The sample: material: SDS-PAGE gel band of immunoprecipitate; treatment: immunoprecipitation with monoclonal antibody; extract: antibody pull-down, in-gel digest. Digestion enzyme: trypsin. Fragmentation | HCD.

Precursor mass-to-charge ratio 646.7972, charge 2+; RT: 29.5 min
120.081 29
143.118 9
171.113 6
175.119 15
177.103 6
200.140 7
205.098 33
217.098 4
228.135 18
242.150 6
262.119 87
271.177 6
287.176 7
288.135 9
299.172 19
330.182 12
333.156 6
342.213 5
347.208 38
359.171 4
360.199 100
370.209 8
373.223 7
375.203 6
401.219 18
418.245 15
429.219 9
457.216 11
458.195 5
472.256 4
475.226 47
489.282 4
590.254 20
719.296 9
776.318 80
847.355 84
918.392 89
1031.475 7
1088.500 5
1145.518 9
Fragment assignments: 175.119 = y1, 360.199 = y3, 475.226 = y4, 590.254 = y5, 719.296 = y6, 776.318 = y7, 847.355 = y8, 918.392 = y9, 1031.475 = y10, 1088.500 = y11, 1145.518 = y12, 205.098 = b2, 262.119 = b3, 375.203 = b4, 457.216 = y4-18, 458.195 = y4-17, 177.103 = a2, 347.208 = a4, 143.118 = int(GL-28), 171.113 = int(GL), 228.135 = int(GGL), 242.150 = int(GLA), 299.172 = int(GGLA), 120.081 = imm(F)
Putative peptide: FGGLAAGEDN[+0.9840]GQR
Probability correct: 99%
Elemental formula: C53H81N17O21 | Theoretical neutral mass: 1291.5793 Da | Share of listed intensity explained: 86% | Cleavages seen: 11 of 12 | Residues the ladder does not order: G11-Q12